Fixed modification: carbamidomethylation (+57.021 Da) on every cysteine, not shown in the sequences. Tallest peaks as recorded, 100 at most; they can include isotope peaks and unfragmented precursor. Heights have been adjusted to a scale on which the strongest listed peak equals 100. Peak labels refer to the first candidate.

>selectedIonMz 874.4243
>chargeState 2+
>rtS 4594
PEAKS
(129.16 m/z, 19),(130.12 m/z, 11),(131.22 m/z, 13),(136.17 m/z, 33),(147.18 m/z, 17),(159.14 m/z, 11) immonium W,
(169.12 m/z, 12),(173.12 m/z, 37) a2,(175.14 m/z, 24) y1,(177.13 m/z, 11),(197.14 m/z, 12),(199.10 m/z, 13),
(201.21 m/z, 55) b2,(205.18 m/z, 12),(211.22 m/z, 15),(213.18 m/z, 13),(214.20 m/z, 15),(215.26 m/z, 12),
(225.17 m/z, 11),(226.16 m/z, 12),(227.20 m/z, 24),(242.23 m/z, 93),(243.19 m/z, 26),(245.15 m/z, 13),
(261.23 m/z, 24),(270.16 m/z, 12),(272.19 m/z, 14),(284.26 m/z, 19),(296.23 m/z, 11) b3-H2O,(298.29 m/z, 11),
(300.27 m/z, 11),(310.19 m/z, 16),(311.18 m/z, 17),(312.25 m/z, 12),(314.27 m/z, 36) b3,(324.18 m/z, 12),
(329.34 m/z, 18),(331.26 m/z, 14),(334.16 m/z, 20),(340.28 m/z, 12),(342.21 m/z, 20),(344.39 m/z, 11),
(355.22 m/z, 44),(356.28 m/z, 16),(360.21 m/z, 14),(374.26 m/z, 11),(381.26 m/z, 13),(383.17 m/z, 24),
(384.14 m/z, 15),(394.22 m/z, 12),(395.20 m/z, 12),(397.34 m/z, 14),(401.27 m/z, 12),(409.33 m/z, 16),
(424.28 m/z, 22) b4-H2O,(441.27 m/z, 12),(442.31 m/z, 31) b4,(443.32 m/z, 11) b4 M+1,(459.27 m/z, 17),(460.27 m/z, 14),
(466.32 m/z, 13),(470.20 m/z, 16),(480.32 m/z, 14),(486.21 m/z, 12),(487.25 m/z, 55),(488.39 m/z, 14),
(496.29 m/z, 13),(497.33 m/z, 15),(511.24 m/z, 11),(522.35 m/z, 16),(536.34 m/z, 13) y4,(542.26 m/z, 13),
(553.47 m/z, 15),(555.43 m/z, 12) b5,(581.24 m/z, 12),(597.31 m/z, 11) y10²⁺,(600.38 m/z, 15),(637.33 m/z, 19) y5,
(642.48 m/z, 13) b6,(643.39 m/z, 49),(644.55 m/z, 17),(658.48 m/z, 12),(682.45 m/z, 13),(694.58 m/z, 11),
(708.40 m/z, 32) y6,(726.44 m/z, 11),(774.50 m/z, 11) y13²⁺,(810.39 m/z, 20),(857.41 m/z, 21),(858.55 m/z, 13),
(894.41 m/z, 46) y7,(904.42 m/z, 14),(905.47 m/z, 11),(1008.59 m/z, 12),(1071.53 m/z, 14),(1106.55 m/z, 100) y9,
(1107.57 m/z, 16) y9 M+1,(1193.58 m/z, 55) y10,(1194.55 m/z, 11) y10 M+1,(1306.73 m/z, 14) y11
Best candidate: SLLQLSPDWATNSCR (0.99)
PTMs: only the fixed ones; Formula: C74H118N22O25S; Theoretical neutral mass: 1746.8359 Da; Matched intensity: 31%; Bonds covered: 10 of 14; Termini: one end was not made by the enzyme; Order not shown by the fragments: S1-L2, P7-D8, N12-C14

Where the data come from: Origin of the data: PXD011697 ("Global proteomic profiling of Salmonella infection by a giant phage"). The sample was obtained from Salmonella phage SPN3US. Recorded for this sample: material: cells; medium: M9CA medium with glucose. Proteolytic enzyme: trypsin. Instrument of acquisition: Orbitrap Fusion Lumos. Low-resolution MS/MS; allow 0.5 m/z on fragment masses.